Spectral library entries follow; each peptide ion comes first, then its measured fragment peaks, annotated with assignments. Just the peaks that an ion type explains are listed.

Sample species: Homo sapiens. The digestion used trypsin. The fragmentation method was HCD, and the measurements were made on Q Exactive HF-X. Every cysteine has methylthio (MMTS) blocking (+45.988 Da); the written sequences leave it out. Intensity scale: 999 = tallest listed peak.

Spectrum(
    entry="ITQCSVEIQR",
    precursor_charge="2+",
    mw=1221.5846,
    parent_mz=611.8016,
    mz_array=[187.144,197.129,215.138,303.176,325.184,495.725,545.304,644.372,731.408,880.401,1008.451],
    intensity_array=[274,197,349,227,208,343,432,279,328,999,732],
    label=["a2","b2-H2O","b2","y2","b3-H2O","y8-H2O^2","y4","y5","y6","y7","y8"]
)
Assignment confidence: secure, 99%

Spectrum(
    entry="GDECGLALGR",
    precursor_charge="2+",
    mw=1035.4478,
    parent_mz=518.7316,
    mz_array=[102.055,145.061,173.056,175.119,232.139,416.262,529.345,586.367,735.364,864.401],
    intensity_array=[576,343,587,326,343,840,182,999,923,242],
    label=["immonium E","a2","b2","y1","y2","y4","y5","y6","y7","y8"]
)
Assignment confidence: secure, 99%

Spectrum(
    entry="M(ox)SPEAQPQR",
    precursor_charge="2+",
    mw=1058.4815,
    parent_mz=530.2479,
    mz_array=[102.055,175.119,332.128,383.201,400.233,528.292,599.326,728.366],
    intensity_array=[288,616,266,377,447,984,999,577],
    label=["immonium E","y1","b3","y3-NH3","y3","y4","y5","y6"]
)
Assignment confidence: secure, 99%

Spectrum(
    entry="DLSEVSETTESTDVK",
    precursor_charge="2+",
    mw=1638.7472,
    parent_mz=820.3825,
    mz_array=[147.113,229.119,316.149,445.194,544.264,811.378,880.423,1009.464,1096.501,1195.568],
    intensity_array=[152,152,206,249,426,384,296,271,999,309],
    label=["y1","b2","b3","b4","b5","precursor-H2O^2","y8","y9","y10","y11"]
)
Assignment confidence: secure, 99%